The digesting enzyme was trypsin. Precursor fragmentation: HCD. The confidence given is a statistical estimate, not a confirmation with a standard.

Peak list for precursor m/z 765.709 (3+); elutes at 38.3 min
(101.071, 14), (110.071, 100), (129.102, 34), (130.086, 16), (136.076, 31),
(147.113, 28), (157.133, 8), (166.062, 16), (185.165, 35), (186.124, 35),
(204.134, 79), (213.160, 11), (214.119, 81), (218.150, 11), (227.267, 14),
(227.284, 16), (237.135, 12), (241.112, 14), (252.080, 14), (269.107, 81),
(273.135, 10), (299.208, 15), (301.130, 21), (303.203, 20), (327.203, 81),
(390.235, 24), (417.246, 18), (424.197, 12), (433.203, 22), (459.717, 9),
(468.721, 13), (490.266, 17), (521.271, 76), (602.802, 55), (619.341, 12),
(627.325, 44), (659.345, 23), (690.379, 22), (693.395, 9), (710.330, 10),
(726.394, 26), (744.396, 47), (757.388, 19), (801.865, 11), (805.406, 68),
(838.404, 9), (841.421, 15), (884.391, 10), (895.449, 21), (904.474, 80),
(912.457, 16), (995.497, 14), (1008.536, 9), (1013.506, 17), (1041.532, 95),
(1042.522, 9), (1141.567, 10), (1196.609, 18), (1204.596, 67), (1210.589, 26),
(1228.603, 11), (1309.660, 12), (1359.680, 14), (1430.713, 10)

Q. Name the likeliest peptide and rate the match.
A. MHTVASTHAYSTLSDYIAQAK - 99%

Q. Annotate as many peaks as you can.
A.
- y1, 147.113
- y2, 218.150
- y4, 417.246
- y6, 693.395
- y8, 895.449
- y9, 1008.536
- y11, 1196.609
- y12, 1359.680
- y13, 1430.713
- b2, 269.107
- b8++, 433.203
- b9++, 468.721
- b15++, 801.865
- y1-H2O, 129.102
- y1-NH3, 130.086
- b7-H2O, 710.330
- b8-H2O++, 424.197
- b9-H2O++, 459.717
- a2, 241.112
- imm Q, 101.071
- imm H, 110.071
- imm Y, 136.076